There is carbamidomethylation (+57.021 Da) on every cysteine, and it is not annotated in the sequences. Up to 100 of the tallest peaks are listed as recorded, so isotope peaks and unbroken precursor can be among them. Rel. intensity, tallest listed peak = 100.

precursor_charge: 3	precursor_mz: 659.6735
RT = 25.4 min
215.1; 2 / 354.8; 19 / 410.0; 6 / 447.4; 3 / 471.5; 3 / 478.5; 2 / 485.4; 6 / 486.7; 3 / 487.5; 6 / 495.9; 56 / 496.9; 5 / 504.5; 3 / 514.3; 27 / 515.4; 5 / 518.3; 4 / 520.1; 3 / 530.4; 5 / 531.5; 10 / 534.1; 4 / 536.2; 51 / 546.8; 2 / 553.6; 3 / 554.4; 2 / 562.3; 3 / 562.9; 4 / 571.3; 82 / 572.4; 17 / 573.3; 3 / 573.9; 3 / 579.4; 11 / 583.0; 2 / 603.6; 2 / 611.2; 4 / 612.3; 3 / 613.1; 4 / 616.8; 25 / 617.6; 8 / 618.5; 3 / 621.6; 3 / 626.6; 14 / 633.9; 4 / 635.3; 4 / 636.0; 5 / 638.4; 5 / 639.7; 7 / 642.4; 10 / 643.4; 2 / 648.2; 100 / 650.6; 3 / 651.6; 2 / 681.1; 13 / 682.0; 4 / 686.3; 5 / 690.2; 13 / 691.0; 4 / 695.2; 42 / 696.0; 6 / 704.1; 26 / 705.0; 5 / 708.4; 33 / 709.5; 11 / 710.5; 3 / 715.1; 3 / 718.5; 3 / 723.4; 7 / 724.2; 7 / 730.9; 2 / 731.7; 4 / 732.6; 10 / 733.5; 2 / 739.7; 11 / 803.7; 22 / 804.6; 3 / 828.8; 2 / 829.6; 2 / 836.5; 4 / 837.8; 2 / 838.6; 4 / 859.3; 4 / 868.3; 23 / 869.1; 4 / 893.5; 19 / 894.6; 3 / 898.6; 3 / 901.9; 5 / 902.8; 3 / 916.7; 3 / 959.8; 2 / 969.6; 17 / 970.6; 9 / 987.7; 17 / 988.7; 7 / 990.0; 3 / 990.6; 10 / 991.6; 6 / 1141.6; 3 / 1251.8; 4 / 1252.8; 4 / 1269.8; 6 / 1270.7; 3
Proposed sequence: ELEKRPYAPGQHGPNQR - 99%
Modifications: none
Theoretical neutral mass: 1975.9977 Da
Error: +0.5 ppm
Intensity explained: 62%
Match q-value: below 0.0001
Protein: Small ribosomal subunit protein uS4 (rpsD, A6QHQ3)
Position in protein: 25-41
Measured neutral mass: 1975.999 Da
Order not fixed by the main ion series: R5-Y7, P14-R17
Fragment annotation: y6^2+ or y10^3+ = 354.8 | y8^2+ = 447.4 | y9^2+ = 495.9 | y4 = 514.3 | y4 iso1 = 515.4 | y10^2+ = 531.5 | y14^3+ = 536.2 | y5 = 571.3 | y5 iso1 = 572.4 | y15^3+ = 579.4 | y16^3+ = 616.8 | b11-H2O^2+ = 626.6 | b12-H2O^2+ = 695.2 | b12^2+ = 704.1 | y6 = 708.4 | y6 iso1 = 709.5 | b13^2+ = 732.6 | y13^2+ = 739.7 | y14^2+ = 803.7 | y7 = 836.5 | y15^2+ = 868.3 | y8 = 893.5 | y8 iso1 = 894.6 | b8-H2O = 969.6 | b8-H2O iso1 = 970.6 | b8 = 987.7 | b8 iso1 = 988.7 | y9 = 990.6 | y9 iso1 = 991.6 | b10 = 1141.6 | b11-H2O = 1251.8 | b11 = 1269.8 | b11 iso1 = 1270.7

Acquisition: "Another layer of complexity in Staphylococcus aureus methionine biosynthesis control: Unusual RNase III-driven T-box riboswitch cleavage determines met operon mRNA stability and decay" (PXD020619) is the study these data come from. Source species: Staphylococcus aureus subsp. aureus str. Newman. enzyme=trypsin. Tandem mass spectra were obtained by CID. Fragment masses are of low resolution, good to about 0.5 m/z.